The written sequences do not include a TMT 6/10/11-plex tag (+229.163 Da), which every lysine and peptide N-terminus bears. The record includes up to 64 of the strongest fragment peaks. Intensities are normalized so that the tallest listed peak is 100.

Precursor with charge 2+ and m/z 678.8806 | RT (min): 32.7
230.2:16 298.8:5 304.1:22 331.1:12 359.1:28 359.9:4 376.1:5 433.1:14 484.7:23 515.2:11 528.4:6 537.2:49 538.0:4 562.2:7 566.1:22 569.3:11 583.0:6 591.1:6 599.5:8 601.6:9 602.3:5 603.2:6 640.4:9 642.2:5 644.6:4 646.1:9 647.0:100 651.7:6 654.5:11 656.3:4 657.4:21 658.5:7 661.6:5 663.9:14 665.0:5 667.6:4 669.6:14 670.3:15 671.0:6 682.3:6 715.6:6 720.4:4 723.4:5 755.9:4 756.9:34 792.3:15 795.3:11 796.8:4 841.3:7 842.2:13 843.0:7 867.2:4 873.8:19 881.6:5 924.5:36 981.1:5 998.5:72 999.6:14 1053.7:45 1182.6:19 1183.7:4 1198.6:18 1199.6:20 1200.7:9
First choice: EPLILEEER (confidence 0.99)
Modified residues: only the fixed ones
Molecular formula: C57[13C]4H102N13[15N]O20
Bonds covered: 7 of 8
Protein: WD repeat-containing protein 3 (WDR3, Q9UNX4)
Taxon: Homo sapiens
Interpreted peaks:
y2+: 304.1
a1+: 331.1
b1+: 359.1
b1+ isotope: 359.9
y3+: 433.1
y4+: 562.2
b3+: 569.3
b4+: 682.3
b6+: 924.5
y8+: 998.5
y8+ isotope: 999.6
b7+: 1053.7
b8+: 1182.6
b8+ isotope: 1183.7

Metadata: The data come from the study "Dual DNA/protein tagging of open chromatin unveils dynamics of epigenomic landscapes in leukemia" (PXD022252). The sample was prepared from Homo sapiens. Cleavage enzyme: trypsin. The fragmentation method was CID, and the measurements were made on LTQ Orbitrap. Fragments were measured at unit resolution, so match them within 0.5 m/z.